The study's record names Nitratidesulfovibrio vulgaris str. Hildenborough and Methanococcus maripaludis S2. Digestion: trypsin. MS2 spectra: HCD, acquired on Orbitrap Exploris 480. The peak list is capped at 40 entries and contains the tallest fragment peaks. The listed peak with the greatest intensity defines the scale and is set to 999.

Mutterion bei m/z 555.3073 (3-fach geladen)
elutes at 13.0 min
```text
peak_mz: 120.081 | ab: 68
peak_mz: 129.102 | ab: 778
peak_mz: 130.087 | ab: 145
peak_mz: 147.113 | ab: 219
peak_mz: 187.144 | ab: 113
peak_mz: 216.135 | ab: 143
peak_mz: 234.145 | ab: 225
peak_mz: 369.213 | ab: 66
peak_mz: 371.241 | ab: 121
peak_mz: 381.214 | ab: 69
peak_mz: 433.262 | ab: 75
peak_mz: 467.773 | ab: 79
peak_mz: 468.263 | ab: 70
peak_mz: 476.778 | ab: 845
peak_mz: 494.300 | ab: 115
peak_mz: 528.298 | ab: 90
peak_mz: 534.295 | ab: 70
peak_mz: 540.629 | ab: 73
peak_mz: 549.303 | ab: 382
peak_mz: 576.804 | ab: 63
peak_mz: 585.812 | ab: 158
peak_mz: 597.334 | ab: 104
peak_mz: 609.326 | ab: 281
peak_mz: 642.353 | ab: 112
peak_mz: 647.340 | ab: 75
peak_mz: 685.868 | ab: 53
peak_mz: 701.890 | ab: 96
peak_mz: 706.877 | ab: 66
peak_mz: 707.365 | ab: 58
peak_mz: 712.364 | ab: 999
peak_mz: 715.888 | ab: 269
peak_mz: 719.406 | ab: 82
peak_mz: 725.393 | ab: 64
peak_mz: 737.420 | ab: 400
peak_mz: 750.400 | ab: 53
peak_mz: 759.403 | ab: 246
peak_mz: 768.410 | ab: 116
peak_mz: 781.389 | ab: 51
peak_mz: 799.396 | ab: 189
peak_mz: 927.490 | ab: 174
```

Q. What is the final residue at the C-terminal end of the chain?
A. K, lysine.

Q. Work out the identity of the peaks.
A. 147.113 [y1 +K], 234.145 [y2 +S], 381.214 [y3 +F], 494.300 [y4 +L], 609.326 [y5 +D], 737.420 [y6 +K], 369.213 [y6^2], 433.262 [y7^2 +K], 476.778 [y8^2 +S], 534.295 [y9^2 +D], 647.340 [y11^2 +PE], 725.393 [y12^2 +R], 371.241 [b3 +TLR], 597.334 [b5 +PE], 712.364 [b6 +D], 799.396 [b7 +S], 927.490 [b8 +K], 528.298 [b9^2 +K], 585.812 [b10^2 +D], 642.353 [b11^2 +L], 715.888 [b12^2 +F], 759.403 [b13^2 +S], 129.102 [y1-H2O], 130.087 [y1-NH3], 216.135 [y2-H2O], 719.406 [y6-H2O], 467.773 [y8-H2O^2], 468.263 [y8-NH3^2], 781.389 [b7-H2O], 576.804 [b10-H2O^2], 706.877 [b12-H2O^2], 750.400 [b13-H2O^2], 187.144 [a2], 549.303 [prec-H2O^3], 120.081 [immonium F]

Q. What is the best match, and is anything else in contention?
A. TLRPEDSKKDLFSK
Estimated probability: 0.99

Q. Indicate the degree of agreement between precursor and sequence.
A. With a calculated m/z of 555.3053, the error comes to +3.6 ppm.